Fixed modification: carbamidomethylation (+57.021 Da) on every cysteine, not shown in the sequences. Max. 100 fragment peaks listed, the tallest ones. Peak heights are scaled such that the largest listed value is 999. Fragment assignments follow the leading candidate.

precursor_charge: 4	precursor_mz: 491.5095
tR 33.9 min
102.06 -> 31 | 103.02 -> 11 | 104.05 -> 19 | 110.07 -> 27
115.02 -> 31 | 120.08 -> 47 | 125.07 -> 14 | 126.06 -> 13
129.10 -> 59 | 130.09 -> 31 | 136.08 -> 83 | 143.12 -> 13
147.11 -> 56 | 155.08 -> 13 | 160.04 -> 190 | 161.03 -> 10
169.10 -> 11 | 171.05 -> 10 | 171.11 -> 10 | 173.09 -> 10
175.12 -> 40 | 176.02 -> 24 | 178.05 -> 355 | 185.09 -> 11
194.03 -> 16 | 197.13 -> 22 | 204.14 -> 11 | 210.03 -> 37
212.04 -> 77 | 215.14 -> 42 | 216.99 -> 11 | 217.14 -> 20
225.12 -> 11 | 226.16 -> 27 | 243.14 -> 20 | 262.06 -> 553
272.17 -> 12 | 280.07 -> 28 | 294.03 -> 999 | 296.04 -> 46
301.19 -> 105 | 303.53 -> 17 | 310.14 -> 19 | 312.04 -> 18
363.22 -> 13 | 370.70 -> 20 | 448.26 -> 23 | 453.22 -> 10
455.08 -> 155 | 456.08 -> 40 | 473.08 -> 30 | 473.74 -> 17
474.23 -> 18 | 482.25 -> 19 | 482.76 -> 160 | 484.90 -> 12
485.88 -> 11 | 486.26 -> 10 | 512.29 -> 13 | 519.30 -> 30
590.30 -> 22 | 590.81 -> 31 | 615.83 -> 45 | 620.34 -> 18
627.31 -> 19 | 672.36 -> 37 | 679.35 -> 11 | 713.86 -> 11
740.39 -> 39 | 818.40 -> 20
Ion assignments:
147.11,y1 +K
204.14,y2 +G
301.19,y3 +P
448.26,y4 +F
519.30,y5 +A
620.34,y6 +T
226.16,b2 +KP
363.22,b3 +H
590.81,b11^2+
482.25,b13^3+ +YT
129.10,y1-H2O
130.09,y1-NH3
713.86,b13-H2O^2+
110.07,imm(H)
120.08,imm(F)
136.08,imm(Y)
Top candidate: KPHPDKPAPPDYTAFPGK (confidence 90%)
Modified residues: none
Calculated mass: 1961.9999 Da
Bond coverage: 9 of 17
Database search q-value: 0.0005
Protein match: C-type cytochrome (KB449_11090, A0ABT6TF90)
Protein positions: 22-39

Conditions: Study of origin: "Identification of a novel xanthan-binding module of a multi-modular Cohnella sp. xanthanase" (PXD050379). Organism(s): Cohnella sp. Conditions of this sample: strain: 56 VKM B-36720; genome: JAZDQE000000000; material: culture supernatant (secretome); extract: in-gel tryptic digest. Protein cleavage by trypsin. The peptide ions were fragmented by HCD; the mass spectrometer was Q Exactive HF.